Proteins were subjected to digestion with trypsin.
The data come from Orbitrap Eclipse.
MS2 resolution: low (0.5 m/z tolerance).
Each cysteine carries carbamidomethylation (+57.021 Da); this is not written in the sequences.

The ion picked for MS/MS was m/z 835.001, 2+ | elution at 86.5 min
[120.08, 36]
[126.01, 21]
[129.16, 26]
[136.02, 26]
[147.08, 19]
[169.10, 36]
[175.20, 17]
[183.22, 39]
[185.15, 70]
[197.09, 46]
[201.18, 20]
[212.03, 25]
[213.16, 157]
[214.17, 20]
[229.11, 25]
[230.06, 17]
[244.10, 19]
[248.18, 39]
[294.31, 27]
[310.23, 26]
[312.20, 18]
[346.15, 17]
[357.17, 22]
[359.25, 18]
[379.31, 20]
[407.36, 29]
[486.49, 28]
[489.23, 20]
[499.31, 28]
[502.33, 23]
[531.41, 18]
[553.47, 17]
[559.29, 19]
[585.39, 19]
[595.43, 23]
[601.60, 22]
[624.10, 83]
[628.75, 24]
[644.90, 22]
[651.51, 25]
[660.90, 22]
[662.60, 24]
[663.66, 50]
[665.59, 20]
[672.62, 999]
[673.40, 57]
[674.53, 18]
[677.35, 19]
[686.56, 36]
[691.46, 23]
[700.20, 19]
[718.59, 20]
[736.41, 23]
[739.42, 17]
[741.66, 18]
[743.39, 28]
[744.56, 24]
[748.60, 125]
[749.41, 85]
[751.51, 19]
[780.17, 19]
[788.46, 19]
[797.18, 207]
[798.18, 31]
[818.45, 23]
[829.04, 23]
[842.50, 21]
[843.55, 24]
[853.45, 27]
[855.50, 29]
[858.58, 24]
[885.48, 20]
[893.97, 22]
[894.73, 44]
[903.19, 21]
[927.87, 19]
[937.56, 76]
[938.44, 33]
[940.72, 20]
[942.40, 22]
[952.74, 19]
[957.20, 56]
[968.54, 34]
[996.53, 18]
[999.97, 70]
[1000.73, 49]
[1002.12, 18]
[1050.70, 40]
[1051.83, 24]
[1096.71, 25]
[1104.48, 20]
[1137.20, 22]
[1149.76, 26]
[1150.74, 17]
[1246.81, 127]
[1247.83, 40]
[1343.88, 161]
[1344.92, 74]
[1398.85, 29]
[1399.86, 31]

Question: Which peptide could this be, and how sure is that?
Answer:
1. IVLPPVITSPYLQTK | 99%

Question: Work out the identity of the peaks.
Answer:
129.16 y1-18
136.02 imm. Y
185.15 a2
213.16 b2
248.18 y2
489.23 y4
502.33 b5-18
601.60 b6-18
624.10 y11^2+
672.62 y12^2+
818.45 y7-18
937.56 y8
938.44 y8 isotope
1050.70 y9
1051.83 y9 isotope
1149.76 y10
1150.74 y10 isotope
1246.81 y11
1247.83 y11 isotope
1343.88 y12
1344.92 y12 isotope